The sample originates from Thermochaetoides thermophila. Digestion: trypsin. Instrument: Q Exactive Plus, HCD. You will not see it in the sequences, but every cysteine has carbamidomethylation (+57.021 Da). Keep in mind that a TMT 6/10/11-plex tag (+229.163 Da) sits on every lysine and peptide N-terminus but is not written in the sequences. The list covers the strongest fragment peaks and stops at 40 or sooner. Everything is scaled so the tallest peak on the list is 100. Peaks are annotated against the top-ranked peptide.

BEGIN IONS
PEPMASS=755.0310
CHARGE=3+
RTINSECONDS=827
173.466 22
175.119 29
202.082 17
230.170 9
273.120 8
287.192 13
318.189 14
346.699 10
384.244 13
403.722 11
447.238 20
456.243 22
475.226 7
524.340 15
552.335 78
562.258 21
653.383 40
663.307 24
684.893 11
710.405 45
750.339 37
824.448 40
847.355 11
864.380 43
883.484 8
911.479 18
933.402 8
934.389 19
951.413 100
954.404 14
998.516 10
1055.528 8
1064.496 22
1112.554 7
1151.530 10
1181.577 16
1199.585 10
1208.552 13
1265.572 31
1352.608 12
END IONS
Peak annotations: 175.119 y1, 475.226 y4, 562.258 y5, 663.307 y6, 750.339 y7, 864.380 y8, 951.413 y9, 1064.496 y10, 1151.530 y11, 1208.552 y12, 1265.572 y13, 1352.608 y14, 287.192 b1, 384.244 b2, 552.335 b4, 653.383 b5, 710.405 b6, 824.448 b7, 911.479 b8, 998.516 b9, 1055.528 b10, 1112.554 b11, 1199.585 b12, 273.120 y2-NH3, 847.355 y8-NH3, 933.402 y9-H2O, 934.389 y9-NH3, 1181.577 b12-H2O, 524.340 a4, 883.484 a8, 202.082 internal NS, 230.170 intact tag
Suggested sequence: GPPATGNSSGGSLSNSTSNADR - 99%
Monoisotopic mass: 2262.0675 Da
Share of listed intensity explained: 86%
Backbone bonds with an ion: 18 of 21
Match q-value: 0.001
Protein match: Uncharacterized protein (CTHT_0030620, G0S442)
Location: 119-140
Order taken from the database: P3-A4, N19-D21